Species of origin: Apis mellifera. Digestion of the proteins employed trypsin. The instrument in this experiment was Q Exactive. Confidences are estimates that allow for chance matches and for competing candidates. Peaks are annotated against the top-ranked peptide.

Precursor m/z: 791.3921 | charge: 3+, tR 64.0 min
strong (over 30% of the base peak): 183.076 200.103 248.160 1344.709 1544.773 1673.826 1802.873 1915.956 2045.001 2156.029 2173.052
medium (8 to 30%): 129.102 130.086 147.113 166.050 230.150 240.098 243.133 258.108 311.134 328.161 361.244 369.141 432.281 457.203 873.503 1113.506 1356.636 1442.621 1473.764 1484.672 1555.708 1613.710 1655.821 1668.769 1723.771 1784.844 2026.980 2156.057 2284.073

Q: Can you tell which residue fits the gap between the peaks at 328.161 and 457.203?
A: Gap 129.042: glutamate (E), residue mass 129.043.

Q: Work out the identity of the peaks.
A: 129.10 [y1-H2O]; 130.09 [y1-NH3]; 147.11 [y1]; 183.08 [b2-NH3]; 200.10 [b2]; 230.15 [y2-H2O]; 240.10 [int. QE-H2O]; 243.13 [int. EL]; 248.16 [y2]; 258.11 [int. QE]; 311.13 [b3-NH3]; 328.16 [b3]; 361.24 [y3]; 432.28 [y4]; 457.20 [b4]; 873.50 [y8]; 1344.71 [y12]; 1473.76 [y13]; 1655.82 [y15-H2O]; 1673.83 [y15]; 1802.87 [y16]; 1915.96 [y17]; 2026.98 [y18-H2O]; 2045.00 [y18]; 2156.03 [y19-NH3]; 2173.05 [y19]; 2284.07 [y20-NH3]

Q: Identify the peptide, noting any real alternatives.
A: AQQELEEAEERADLAEQAITK
Conf.: 0.99
Not ruled out: none in contention

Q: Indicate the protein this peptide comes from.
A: Myosin heavy chain, muscle isoform X13 (LOC409843, A0A7M7IMM0), residues 1903 to 1923.